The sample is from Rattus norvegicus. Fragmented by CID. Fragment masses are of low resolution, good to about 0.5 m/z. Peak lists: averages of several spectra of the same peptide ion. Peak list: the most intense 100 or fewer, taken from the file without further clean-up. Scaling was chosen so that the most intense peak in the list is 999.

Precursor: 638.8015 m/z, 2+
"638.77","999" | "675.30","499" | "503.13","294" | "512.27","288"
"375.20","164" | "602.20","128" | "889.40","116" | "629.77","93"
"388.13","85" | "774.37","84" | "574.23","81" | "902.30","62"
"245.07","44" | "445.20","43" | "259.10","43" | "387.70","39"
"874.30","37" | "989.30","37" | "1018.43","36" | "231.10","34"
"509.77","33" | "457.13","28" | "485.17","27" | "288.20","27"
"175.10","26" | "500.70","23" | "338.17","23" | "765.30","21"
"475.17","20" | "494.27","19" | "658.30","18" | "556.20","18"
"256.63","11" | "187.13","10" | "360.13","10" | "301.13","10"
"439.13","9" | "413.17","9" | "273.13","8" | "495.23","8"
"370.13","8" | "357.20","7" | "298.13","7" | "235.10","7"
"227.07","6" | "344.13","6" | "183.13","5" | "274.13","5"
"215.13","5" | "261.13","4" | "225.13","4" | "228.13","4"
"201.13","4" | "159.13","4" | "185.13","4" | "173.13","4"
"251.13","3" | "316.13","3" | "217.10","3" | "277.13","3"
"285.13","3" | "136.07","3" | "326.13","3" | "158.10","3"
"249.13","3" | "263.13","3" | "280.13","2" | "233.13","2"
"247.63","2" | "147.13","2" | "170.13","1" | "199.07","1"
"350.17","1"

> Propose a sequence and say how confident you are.
Q[Gln->pyro-Glu]FEDVYHSLR
Confidence: 99%
Could also be: n/a

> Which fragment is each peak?
675.30 is y5; 503.13 is b4; 512.27 is y4; 375.20 is y3; 602.20 is b5; 889.40 is y7; 629.77 is precursor-H2O(2+); 388.13 is b3; 774.37 is y6; 574.23 is a5 or y9-H2O(2+); 902.30 is b7; 445.20 is y7(2+); 259.10 is b2; 387.70 is y6(2+); 874.30 is a7; 989.30 is b8; 1018.43 is y8; 231.10 is a2; 509.77 is y8(2+); 485.17 is b4-H2O; 288.20 is y2; 175.10 is y1; 500.70 is y8-H2O(2+); 338.17 is y5(2+); 765.30 is b6; 475.17 is a4; 494.27 is y4-H2O; 658.30 is y5-NH3; 360.13 is a3

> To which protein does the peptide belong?
Arylacetamide deacetylase (Aadac, Q9QZH8), residues 155 to 164.

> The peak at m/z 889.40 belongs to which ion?
The ion at m/z 889.40 is y7, corresponding to the last 7 residues (DVYHSLR), charge 1+.

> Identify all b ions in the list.
b2, b3, b4, b5, b6, b7 and b8.

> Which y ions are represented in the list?
y1, y2, y3, y4, y5, y6, y7 and y8.